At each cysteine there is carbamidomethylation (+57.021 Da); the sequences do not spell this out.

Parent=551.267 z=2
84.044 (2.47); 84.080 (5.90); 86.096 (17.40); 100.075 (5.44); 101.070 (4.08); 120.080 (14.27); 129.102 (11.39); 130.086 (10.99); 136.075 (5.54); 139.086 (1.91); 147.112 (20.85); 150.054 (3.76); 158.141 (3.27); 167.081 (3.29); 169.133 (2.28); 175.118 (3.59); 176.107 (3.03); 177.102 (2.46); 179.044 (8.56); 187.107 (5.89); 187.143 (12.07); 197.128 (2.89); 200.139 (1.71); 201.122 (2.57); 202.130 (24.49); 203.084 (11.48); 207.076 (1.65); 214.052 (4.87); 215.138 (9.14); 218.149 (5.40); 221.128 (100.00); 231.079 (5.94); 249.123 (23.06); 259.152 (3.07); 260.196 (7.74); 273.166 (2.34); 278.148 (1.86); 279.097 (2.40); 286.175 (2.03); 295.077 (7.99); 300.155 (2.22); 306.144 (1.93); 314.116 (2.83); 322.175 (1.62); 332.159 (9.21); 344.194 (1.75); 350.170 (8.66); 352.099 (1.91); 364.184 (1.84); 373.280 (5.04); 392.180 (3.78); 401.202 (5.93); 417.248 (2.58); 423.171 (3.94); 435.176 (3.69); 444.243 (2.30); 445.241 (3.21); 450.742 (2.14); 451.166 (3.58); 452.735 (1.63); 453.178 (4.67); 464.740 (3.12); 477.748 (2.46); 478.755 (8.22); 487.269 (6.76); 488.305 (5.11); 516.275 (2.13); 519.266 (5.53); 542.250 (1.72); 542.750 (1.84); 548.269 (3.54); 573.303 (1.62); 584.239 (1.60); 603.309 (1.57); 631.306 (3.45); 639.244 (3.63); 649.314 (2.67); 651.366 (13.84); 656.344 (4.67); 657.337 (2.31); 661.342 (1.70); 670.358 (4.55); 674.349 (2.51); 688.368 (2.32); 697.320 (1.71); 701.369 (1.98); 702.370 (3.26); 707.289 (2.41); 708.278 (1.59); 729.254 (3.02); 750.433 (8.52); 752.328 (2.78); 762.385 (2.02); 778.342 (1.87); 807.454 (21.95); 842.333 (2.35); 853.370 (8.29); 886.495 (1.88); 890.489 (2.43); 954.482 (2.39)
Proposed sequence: M(+15.99)M(+15.99)GVYDLIK
Certainty: firm, 99%
Share of listed intensity explained: 31% | Neutral mass: 1100.519 Da
Annotated peaks: 84.080 is immonium K-NH3 | 86.096 is immonium L/I | 129.102 is y1-H2O | 130.086 is y1-NH3 | 136.075 is immonium Y | 147.112 is y1 | 231.079 is b2-CH4SO | 260.196 is y2 | 295.077 is b2 | 352.099 is b3 | 373.280 is y3 | 392.180 is YDL internal | 423.171 is a4 | 451.166 is b4 | 477.748 is y8^2+ | 488.305 is y4 | 519.266 is prec-CH4SO^2+ | 542.750 is prec-NH3^2+ | 651.366 is y5 | 729.254 is b6 | 750.433 is y6 | 778.342 is b7-CH4SO | 807.454 is y7 | 842.333 is b7 | 890.489 is y8-CH4SO | 954.482 is y8

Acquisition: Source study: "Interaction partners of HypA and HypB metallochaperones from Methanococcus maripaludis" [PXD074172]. The sample originates from Methanococcus maripaludis. The sample: material: Strep-Tactin affinity-purified protein complexes. Digestion enzyme: trypsin. Data were collected on Orbitrap Fusion Lumos.